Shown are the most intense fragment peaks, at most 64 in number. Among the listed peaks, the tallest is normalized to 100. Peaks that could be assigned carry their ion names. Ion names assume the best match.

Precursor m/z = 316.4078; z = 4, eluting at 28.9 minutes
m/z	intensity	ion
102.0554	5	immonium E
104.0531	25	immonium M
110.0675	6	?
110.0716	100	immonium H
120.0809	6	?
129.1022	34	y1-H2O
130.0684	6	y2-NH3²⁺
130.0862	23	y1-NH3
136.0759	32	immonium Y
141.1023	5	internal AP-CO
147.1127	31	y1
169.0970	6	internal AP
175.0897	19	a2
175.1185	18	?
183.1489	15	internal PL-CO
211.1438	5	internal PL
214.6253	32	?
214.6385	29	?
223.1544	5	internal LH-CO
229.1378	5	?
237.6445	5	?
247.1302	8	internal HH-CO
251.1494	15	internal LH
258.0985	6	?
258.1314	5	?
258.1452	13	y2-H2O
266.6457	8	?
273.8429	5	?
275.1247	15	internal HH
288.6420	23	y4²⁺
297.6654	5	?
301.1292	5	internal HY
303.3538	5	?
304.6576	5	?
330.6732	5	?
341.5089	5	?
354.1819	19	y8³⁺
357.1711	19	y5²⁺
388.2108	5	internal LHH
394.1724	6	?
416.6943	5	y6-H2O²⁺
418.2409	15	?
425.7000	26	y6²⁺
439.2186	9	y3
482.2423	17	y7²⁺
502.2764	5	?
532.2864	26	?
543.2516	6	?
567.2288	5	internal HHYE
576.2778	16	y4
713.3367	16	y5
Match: MAPLHHHYEK
Probability correct: 99%
Other possibilities: n/a
Modified residues: none; Molecular formula: C57H83N17O14S; Error: -0.4 ppm; Explained intensity: 72%; Cleavages seen: 7 of 9; Neutral mass: 1261.602 Da; Residues whose order the peaks leave open: M1-A2, Y8-E9

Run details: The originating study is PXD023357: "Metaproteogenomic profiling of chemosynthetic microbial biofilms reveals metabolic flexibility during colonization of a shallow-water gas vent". The sample: organism: microbial mat metagenome (Epsilon- and Gammaproteobacteria); material: filamentous microbial biofilm; setting: shallow-water marine gas vent, about 3 m depth; extract: total protein, Laemmli buffer and urea, in-gel trypsin digest; method: label-free nanoLC-MS/MS, C18, Q Exactive HF, data-dependent acquisition. The digestion used trypsin.